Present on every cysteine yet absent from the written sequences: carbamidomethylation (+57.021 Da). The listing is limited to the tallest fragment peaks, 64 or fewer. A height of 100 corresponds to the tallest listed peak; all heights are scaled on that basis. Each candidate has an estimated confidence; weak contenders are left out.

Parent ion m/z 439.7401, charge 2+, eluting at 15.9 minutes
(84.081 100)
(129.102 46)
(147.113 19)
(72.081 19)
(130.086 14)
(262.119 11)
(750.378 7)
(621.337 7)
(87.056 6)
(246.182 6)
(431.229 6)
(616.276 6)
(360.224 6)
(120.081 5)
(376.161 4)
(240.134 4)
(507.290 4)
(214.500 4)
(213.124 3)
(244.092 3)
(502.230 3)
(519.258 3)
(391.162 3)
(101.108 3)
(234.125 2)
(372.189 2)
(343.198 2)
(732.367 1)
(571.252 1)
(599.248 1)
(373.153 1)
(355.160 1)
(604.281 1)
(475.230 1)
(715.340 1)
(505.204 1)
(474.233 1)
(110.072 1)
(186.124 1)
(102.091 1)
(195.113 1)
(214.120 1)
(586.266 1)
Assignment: KENFNVK
P(correct): 99%
Molecular formula: C39H63N11O12 | Bond coverage: 6 of 6 | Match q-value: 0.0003
Interpreted peaks:
(84.081 100) [imm. K-NH3]
(129.102 46) [y1-H2O]
(147.113 19) [y1]
(72.081 19) [imm. V]
(130.086 14) [y1-NH3]
(262.119 11) [?]
(750.378 7) [y6]
(621.337 7) [y5]
(87.056 6) [imm. N]
(246.182 6) [y2]
(431.229 6) [prec-NH3^2+]
(616.276 6) [b5-NH3]
(360.224 6) [y3]
(120.081 5) [imm. F]
(376.161 4) [internal-NFN]
(240.134 4) [b2-H2O]
(507.290 4) [y4]
(214.500 4) [?]
(213.124 3) [?]
(244.092 3) [?]
(502.230 3) [b4-NH3]
(519.258 3) [b4]
(391.162 3) [internal-ENF]
(101.108 3) [a1]
(234.125 2) [?]
(372.189 2) [b3]
(343.198 2) [y3-NH3]
(732.367 1) [b6]
(571.252 1) [?]
(599.248 1) [?]
(373.153 1) [internal-ENF-H2O]
(355.160 1) [b3-NH3]
(604.281 1) [?]
(475.230 1) [internal-NFNV]
(715.340 1) [b6-NH3]
(505.204 1) [internal-ENFN]
(474.233 1) [?]
(110.072 1) [?]
(186.124 1) [?]
(102.091 1) [?]
(195.113 1) [?]
(214.120 1) [?]
(586.266 1) [?]

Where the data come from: The sample comes from Dreissena polymorpha. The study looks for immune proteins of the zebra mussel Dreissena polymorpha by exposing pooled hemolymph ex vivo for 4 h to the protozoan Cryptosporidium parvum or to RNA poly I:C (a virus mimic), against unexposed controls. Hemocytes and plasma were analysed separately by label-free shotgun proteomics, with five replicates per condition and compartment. For digestion, trypsin was used. The instrument used was Q Exactive HF.